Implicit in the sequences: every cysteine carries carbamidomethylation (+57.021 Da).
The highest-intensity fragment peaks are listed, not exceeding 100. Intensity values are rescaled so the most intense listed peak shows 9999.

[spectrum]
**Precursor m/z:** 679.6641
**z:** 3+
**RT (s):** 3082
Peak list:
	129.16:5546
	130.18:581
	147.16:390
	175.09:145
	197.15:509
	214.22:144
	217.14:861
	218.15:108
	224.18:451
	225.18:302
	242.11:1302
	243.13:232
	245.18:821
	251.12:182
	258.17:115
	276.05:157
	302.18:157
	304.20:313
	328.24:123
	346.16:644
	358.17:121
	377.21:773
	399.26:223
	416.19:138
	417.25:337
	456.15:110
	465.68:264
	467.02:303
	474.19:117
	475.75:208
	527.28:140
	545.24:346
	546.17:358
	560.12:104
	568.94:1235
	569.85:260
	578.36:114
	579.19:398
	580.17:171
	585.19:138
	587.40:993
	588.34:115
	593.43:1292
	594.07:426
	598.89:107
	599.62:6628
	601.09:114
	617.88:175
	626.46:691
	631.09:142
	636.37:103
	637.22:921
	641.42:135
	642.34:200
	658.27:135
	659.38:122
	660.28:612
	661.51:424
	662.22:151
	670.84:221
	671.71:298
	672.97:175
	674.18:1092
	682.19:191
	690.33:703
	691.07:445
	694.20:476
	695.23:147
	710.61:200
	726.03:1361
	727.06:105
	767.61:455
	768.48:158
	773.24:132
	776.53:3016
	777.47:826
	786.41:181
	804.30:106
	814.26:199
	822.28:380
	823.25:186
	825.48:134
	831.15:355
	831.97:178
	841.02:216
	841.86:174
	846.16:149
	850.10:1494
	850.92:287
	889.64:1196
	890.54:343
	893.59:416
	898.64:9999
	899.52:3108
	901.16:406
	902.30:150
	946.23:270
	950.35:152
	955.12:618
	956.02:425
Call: KLPFTAGAN[Deamidated]GEQKDSDTEK
Certainty: 98%
Mods: deamidation on N9
Monoisotopic mass: 2035.9698 Da
Matched intensity: 63%
Bond coverage: 12 of 18
Observed mass: 2035.970 Da
Residues whose order the peaks leave open: G7-A8, G10-K13, S15-D16, T17-E18
Fragment matches: y1-H2O (129.16) | y1 (147.16) | b2-H2O (224.18) | b2 (242.11) | y3 (377.21) | y10^2 (568.94) | y5 (579.19) | y5+i (580.17) | b5 (587.40) | b5+i (588.34) | y17-H2O^3 (593.43) | y17^3 or b12-H2O^2 (599.62) | y11^2 (626.46) | y18^3 (637.22) | y13^2 (690.33) | y6 (694.20) | y6+i (695.23) | y14^2 (726.03) | y15^2 (776.53) | b16^2 (831.15) | y16^2 (850.10) | y17-H2O^2 (889.64) | y17^2 (898.64) | y18^2 (955.12)

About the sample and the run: The proteins were cleaved with trypsin. For these spectra the fragmentation method was HCD. Low-resolution MS/MS; allow 0.5 m/z on fragment masses.